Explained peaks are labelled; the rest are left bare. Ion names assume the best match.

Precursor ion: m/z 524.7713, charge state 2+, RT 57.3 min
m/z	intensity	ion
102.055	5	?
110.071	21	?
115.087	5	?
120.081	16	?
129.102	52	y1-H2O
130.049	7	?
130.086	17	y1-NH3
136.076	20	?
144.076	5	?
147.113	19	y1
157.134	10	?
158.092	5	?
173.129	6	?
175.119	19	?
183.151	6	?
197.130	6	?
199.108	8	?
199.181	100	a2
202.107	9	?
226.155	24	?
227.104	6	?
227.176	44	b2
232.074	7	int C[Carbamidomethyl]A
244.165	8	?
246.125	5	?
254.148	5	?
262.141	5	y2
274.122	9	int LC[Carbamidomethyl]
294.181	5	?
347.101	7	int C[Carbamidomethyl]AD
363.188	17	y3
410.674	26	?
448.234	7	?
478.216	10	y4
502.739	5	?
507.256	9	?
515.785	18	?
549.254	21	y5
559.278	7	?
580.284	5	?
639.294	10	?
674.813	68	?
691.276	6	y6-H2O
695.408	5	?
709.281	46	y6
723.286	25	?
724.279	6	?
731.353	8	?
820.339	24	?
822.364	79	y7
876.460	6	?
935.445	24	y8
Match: ILLC[Carbamidomethyl]ADTDK (confidence 99%)
Mods: carbamidomethylation on C4
Precursor error: +1.0 ppm
Share of listed intensity explained: 52%
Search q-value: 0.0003
Source protein: Polyphenol oxidase (O49960)
Position in protein: 98-106
Precursor neutral mass: 1047.528 Da
Stretches of unproven order: none

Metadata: The protease used was trypsin. Which instrument? Q Exactive.